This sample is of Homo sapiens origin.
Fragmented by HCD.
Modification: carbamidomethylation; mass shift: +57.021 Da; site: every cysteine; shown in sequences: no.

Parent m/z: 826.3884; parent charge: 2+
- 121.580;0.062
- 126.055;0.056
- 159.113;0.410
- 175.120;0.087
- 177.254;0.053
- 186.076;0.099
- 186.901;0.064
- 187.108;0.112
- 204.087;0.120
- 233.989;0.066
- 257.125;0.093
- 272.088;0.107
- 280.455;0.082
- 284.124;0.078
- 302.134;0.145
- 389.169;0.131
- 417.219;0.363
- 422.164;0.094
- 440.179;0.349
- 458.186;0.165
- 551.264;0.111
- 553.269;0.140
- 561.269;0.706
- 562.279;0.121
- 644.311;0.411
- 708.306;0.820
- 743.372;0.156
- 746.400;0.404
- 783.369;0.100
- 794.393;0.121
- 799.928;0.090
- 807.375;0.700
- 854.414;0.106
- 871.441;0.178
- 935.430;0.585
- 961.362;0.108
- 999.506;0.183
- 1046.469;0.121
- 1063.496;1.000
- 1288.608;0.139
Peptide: SVDSSIQQVM(ox)GSGGQR
Certainty: almost certain, 99%
PTMs: oxidation on M10
Monoisotopic mass: 1650.7631 Da
Organism: Homo sapiens
Observed mass: 1650.762 Da
Residues the ladder does not order: S1-V2, S5-I6, G11-S12, G13-Q15
Peak assignments: 175.120 y1, 417.219 y4, 561.269 y6, 708.306 y7, 807.375 y8, 935.430 y9, 1063.496 y10, 187.108 b2, 302.134 b3, 389.169 b4, 644.311 y7-64, 871.441 y9-64, 1046.469 y10-17, 284.124 b3-18, 458.186 b5-18, 159.113 a2, 794.393 precursor-64^2+, 257.125 int. QQ